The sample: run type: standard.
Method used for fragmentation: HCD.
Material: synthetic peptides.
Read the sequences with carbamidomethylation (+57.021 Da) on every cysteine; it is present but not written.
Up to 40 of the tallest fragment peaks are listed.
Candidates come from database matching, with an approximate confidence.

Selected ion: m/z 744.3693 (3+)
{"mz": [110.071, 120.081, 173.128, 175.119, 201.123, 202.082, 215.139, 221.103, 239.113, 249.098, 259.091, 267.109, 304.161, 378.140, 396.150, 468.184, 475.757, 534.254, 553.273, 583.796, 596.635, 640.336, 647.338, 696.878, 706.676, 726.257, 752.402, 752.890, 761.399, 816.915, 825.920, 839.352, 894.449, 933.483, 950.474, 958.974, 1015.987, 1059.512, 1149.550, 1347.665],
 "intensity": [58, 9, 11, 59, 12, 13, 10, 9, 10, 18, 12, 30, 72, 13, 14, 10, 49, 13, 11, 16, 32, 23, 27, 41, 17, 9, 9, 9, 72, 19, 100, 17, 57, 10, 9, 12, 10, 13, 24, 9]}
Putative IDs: {"ISNEHEELISEFRLTEER": "high"}
PTMs: none
Elemental formula: C95H151N27O35
Calculated mass: 2230.0866 Da
Mass error: -0.2 ppm
Intensity explained: 91%
Bonds covered: 14 of 17
Peak annotations:
825.92  y13²⁺
304.16  y2
761.40  y12²⁺
175.12  y1
110.07  imm H
894.45  y14²⁺
475.76  y7²⁺
696.88  y11²⁺
267.11  EH internal
647.34  y5
1149.55  y9-NH3
640.34  y10²⁺
816.92  y13-H2O²⁺
249.10  EH-H2O internal
706.68  y17³⁺
839.35  b7
583.80  y9²⁺
396.15  EHE internal
202.08  SN internal
1059.51  y17²⁺
534.25  y4
378.14  EHE-H2O internal
958.97  y15²⁺
259.09  EE internal
201.12  b2
173.13  a2
1015.99  y16²⁺
239.11  EH-CO internal
215.14  LT internal
933.48  y7-NH3
468.18  SNEH internal
120.08  imm F
752.89  y12-NH3²⁺